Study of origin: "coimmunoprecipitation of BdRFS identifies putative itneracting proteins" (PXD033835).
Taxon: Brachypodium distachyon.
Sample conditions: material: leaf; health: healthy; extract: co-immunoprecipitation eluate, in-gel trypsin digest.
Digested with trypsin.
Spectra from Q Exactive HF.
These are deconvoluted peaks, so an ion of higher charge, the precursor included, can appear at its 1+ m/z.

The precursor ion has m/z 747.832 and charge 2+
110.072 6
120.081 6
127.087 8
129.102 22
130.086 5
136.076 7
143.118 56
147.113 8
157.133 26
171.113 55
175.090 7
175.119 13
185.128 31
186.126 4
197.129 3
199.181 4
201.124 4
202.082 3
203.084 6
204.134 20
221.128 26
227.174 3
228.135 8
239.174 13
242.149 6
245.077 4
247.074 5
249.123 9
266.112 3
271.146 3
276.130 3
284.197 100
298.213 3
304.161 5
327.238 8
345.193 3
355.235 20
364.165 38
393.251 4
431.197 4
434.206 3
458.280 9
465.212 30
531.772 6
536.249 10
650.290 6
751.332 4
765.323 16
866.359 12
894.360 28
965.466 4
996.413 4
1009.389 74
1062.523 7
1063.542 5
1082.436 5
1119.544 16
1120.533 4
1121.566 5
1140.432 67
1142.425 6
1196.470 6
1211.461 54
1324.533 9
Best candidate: GILAMDES[Formyl]NATC[Carbamidomethyl]GK
Probability correct: 90%
PTMs: formylation on S8 and carbamidomethylation on C12 | Chemical formula: C59H99N17O24S2 | Calculated monoisotopic mass: 1493.6490 Da | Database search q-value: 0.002 | Species: Brachypodium distachyon
Identified fragments:
110.072 6 none
120.081 6 none
127.087 8 none
129.102 22 y1-H2O
130.086 5 y1-NH3
136.076 7 none
143.118 56 a2
147.113 8 y1
157.133 26 int. LA-CO
171.113 55 b2
175.090 7 int. AM-CO
175.119 13 none
185.128 31 int. LA
186.126 4 none
197.129 3 none
199.181 4 int. IL-CO
201.124 4 none
202.082 3 none
203.084 6 int. AM
204.134 20 y2
221.128 26 none
227.174 3 int. IL
228.135 8 none
239.174 13 none
242.149 6 none
245.077 4 int. DE
247.074 5 int. MD
249.123 9 none
266.112 3 none
271.146 3 none
276.130 3 none
284.197 100 b3
298.213 3 int. ILA
304.161 5 none
327.238 8 a4
345.193 3 none
355.235 20 b4
364.165 38 y3
393.251 4 none
431.197 4 int. LAMD
434.206 3 none
458.280 9 none
465.212 30 y4
531.772 6 none
536.249 10 y5
650.290 6 y6
751.332 4 none
765.323 16 y7
866.359 12 none
894.360 28 y8
965.466 4 none
996.413 4 none
1009.389 74 y9
1062.523 7 none
1063.542 5 none
1082.436 5 none
1119.544 16 none
1120.533 4 none
1121.566 5 none
1140.432 67 y10
1142.425 6 none
1196.470 6 none
1211.461 54 y11
1324.533 9 none